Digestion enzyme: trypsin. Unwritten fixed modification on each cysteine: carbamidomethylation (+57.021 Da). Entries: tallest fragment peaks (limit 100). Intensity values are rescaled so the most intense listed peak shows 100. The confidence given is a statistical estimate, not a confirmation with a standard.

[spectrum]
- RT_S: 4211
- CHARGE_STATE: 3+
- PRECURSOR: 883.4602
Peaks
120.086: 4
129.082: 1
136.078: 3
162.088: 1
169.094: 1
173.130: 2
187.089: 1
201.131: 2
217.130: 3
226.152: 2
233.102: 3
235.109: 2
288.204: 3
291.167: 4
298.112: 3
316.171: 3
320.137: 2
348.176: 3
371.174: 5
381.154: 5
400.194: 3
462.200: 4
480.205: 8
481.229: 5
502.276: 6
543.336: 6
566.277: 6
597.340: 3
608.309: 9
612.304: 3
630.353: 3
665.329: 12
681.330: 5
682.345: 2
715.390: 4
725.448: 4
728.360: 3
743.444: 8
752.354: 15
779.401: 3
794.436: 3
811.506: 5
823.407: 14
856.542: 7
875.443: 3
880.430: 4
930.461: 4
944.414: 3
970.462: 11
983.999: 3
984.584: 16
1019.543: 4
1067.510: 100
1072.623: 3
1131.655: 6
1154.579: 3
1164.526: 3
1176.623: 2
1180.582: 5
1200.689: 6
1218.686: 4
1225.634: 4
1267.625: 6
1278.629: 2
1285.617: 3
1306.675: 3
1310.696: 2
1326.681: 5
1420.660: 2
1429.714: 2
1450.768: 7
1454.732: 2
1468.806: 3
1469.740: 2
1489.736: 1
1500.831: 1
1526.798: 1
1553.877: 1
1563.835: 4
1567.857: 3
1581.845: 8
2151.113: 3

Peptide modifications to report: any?
None to report.

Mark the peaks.
291.167 -> y3 +SGK, 608.309 -> y6 +PGY, 665.329 -> y7 +G, 752.354 -> y8 +S, 823.407 -> y9 +A, 970.462 -> y10 +F, 1067.510 -> y11 +P, 1180.582 -> y12 +L, 1267.625 -> y13 +S, 543.336 -> b5, 630.353 -> b6 +S, 743.444 -> b7 +I, 856.542 -> b8 +L, 984.584 -> b9 +Q, 1131.655 -> b10 +F, 1218.686 -> b11 +S, 1468.806 -> b13 +YS, 1581.845 -> b14 +L, 725.448 -> b7-H2O, 1200.689 -> b11-H2O, 1450.768 -> b13-H2O, 1563.835 -> b14-H2O, 1553.877 -> a14, 235.109 -> internal FS, 462.200 -> internal PGYSG, 136.078 -> imm Y

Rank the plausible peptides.
KLMGLSILQFSYSLPFASGPGYSGK, very strong, 99%

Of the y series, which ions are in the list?
y3, y6, y7, y8, y9, y10, y11, y12 and y13.